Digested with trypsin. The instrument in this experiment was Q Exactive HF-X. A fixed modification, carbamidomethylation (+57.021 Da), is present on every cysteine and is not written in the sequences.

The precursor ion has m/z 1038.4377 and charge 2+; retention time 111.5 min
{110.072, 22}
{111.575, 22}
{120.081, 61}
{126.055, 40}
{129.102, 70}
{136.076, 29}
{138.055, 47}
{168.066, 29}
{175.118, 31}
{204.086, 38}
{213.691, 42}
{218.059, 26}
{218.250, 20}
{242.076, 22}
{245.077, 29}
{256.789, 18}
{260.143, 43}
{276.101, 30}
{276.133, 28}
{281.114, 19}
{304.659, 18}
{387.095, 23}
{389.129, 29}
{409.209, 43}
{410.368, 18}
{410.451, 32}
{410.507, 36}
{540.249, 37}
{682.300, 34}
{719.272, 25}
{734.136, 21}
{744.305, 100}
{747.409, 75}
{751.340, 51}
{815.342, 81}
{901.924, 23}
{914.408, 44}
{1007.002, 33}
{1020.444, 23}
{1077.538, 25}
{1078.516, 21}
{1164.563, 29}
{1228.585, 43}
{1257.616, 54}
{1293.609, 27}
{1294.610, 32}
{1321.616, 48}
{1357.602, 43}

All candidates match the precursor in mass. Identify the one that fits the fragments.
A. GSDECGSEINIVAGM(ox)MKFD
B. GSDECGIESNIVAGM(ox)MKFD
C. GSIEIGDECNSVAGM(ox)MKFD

GSDECGIESNIVAGM(ox)MKFD, choice B. Matched fragment ions of the b and y series: 7 for A, 10 for B and 6 for C.

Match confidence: 95%
Also possible: GSDECGIESNIVAGMM(ox)KFD - 5%
Fragment assignments for the first candidate:
Imm-F: 120.081
b3-H2O: 242.076
internal AGM(ox): 276.101
y2: 281.114
b4: 389.129
y3: 409.209
y4: 540.249
b7: 719.272
y6: 744.305
y7-CH4SO: 751.340
y7: 815.342
y8: 914.408
y10-CH4SO: 1077.538
y11: 1228.585
y12-CH4SO: 1293.609
y12-CH4SO isotope: 1294.610
y12: 1357.602